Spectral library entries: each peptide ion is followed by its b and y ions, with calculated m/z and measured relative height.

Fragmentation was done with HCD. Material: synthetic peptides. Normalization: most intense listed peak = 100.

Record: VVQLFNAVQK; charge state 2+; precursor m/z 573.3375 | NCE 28
{147.1128, 34} y1,
{199.1441, 49} b2,
{275.1714, 25} y2,
{327.2027, 60} b3,
{353.6978, 5} y6 2+,
{374.2398, 17} y3,
{440.2867, 8} b4,
{445.2769, 16} y4,
{474.2691, 18} y8 2+,
{523.8033, 7} y9 2+,
{559.3198, 37} y5,
{706.3882, 89} y6,
{772.4352, 7} b7,
{819.4723, 100} y7,
{947.5309, 90} y8,
{1046.5994, 8} y9

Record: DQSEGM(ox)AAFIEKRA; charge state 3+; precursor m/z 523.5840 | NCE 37
{187.6292, 1} y3 2+,
{244.0928, 50} b2,
{246.1561, 10} y2,
{308.6925, 6} y5 2+,
{331.1248, 6} b3,
{374.2510, 59} y3,
{382.2267, 16} y6 2+,
{417.7452, 15} y7 2+,
{453.2638, 22} y8 2+,
{503.2936, 62} y4,
{517.1889, 3} b5,
{526.7815, 4} y9 2+,
{555.2922, 23} y10 2+,
{616.3777, 66} y5,
{619.8135, 6} y11 2+,
{663.3295, 13} y12 2+,
{664.2243, 2} b6,
{727.3588, 2} y13 2+,
{763.4461, 100} y6,
{834.4832, 63} y7,
{905.5203, 49} y8,
{1109.5771, 4} y10

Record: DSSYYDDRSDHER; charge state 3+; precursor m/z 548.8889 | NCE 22
{175.1190, 2} y1,
{203.0663, 21} b2,
{290.0983, 4} b3,
{400.1939, 4} y6 2+,
{457.7074, 10} y7 2+,
{515.2208, 11} y8 2+,
{596.7525, 61} y9 2+,
{678.2842, 47} y10 2+,
{721.8002, 100} y11 2+,
{765.3162, 3} y12 2+